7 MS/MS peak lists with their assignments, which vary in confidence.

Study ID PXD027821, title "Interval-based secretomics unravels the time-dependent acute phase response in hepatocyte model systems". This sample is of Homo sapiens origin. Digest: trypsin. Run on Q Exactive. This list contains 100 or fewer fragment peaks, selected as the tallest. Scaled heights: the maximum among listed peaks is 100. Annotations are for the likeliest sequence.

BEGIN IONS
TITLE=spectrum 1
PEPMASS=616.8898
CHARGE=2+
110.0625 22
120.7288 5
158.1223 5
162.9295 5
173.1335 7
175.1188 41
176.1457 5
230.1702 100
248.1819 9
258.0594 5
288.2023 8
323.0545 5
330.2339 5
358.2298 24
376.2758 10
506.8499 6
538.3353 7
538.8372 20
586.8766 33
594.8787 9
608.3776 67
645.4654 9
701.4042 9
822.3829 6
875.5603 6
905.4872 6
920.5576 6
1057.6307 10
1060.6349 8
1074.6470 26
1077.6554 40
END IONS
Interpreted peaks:
175.1188	y1
230.1702	whole tag
288.2023	y2
330.2339	a2
358.2298	b2
608.3776	parent-NH3²⁺
645.4654	y3
875.5603	y5
Best match: (+229.16)-AGTEK(+229.16)LR [about even, 45%]

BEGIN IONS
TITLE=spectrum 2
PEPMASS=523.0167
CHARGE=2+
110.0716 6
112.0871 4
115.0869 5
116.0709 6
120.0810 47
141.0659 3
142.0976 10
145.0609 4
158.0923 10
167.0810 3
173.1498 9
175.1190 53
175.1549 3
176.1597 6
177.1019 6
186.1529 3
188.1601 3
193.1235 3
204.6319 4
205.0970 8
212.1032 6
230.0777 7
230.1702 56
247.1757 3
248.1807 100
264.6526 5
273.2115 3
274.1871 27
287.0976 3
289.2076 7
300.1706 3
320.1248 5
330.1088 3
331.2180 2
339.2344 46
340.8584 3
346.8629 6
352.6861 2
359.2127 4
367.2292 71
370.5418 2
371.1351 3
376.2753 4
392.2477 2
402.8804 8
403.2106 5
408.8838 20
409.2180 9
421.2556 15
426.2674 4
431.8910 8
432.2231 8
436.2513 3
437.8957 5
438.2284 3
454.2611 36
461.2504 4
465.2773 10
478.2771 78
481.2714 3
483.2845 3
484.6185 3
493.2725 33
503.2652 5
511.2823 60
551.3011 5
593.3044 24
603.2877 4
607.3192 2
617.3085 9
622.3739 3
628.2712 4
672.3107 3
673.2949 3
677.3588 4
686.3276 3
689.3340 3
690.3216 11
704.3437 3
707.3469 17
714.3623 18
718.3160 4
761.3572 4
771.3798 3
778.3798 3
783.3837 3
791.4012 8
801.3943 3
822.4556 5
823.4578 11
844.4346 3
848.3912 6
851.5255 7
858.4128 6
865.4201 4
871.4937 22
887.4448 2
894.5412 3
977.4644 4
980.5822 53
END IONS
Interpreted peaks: none made
Best match: unidentified

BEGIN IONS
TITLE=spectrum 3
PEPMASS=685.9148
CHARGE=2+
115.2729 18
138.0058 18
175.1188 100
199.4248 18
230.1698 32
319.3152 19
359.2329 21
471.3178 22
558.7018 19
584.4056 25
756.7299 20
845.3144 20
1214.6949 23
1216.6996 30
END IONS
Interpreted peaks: none made
Best match: no reliable match

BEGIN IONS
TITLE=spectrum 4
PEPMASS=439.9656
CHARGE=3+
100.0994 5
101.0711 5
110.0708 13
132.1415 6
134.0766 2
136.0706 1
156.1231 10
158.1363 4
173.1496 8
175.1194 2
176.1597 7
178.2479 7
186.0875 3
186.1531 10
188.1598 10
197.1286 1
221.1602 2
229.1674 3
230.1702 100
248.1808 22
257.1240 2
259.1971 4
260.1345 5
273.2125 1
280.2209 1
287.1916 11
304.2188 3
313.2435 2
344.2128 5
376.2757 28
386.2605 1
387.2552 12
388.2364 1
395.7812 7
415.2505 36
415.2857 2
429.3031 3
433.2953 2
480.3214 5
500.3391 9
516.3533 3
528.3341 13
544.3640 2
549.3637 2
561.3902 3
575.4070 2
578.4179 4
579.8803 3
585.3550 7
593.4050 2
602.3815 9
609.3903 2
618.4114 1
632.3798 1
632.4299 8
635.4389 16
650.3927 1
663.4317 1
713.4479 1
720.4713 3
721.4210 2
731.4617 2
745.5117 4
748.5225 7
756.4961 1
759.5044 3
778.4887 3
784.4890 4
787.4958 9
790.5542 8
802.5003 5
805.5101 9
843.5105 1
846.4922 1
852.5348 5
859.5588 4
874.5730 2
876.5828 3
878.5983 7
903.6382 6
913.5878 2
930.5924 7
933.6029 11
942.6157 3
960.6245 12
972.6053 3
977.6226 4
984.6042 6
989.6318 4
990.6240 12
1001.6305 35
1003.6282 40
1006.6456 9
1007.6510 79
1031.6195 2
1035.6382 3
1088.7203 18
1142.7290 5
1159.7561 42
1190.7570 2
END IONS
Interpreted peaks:
230.1702	whole tag
259.1971	a1
287.1916	b1
376.2757	y1
386.2605	b2
395.7812	y3²⁺
415.2857	y2-H2O
429.3031	a3
433.2953	y2
500.3391	a4
516.3533	y6²⁺
528.3341	b4
790.5542	y3
942.6157	b6
Best match: (+229.16)-GVAAK(+229.16)GK(+229.16) [about even, 50%]

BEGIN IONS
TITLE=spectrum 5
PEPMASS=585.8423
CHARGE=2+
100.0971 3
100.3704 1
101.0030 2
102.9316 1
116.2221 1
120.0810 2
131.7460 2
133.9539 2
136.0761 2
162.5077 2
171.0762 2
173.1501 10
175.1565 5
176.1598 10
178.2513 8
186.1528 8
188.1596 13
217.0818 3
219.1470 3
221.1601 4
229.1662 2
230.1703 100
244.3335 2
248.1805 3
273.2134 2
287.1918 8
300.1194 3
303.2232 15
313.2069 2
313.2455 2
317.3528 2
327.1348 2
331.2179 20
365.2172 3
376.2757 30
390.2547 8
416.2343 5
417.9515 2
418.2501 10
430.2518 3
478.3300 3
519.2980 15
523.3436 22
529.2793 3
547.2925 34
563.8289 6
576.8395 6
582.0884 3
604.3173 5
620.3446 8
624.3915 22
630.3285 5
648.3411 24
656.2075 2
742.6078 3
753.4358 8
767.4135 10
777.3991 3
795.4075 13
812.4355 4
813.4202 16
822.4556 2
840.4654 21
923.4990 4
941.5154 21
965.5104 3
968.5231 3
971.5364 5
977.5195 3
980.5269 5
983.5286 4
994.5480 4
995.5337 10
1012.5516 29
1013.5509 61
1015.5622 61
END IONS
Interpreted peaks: none made
Best match: unassigned

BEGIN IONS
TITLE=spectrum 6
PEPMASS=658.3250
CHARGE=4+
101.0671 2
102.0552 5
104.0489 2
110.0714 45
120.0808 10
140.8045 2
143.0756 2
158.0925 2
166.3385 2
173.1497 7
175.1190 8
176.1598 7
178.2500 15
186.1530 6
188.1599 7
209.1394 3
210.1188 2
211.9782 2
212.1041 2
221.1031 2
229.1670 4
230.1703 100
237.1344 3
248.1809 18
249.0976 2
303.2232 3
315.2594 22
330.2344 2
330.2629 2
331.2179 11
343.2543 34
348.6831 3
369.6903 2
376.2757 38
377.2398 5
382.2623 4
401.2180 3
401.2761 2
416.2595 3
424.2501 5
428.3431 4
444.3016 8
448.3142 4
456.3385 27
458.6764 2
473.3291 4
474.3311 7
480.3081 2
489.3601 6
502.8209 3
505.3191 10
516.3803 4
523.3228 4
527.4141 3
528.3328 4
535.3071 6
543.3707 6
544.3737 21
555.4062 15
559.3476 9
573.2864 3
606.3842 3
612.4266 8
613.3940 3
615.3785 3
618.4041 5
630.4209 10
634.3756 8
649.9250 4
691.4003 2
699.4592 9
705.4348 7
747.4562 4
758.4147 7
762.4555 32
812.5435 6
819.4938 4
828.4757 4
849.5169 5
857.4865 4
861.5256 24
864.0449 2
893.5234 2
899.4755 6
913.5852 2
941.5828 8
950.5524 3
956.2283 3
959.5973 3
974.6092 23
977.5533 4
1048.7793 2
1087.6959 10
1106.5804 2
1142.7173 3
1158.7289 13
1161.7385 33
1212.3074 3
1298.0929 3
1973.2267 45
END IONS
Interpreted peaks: none made
Best match: no reliable match

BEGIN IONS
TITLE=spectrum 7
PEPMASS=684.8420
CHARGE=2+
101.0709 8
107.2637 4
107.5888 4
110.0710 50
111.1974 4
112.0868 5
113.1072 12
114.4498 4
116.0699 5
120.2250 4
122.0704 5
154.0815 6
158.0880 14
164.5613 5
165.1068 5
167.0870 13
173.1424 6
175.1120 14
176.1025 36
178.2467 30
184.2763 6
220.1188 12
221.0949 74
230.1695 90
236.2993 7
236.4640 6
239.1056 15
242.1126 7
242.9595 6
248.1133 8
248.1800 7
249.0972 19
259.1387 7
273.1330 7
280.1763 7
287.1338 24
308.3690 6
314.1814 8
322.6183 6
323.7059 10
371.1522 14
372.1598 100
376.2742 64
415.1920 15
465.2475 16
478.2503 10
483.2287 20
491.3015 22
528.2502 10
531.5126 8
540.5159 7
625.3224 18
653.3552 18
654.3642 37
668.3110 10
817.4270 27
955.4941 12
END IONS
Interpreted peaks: none made
Best match: none found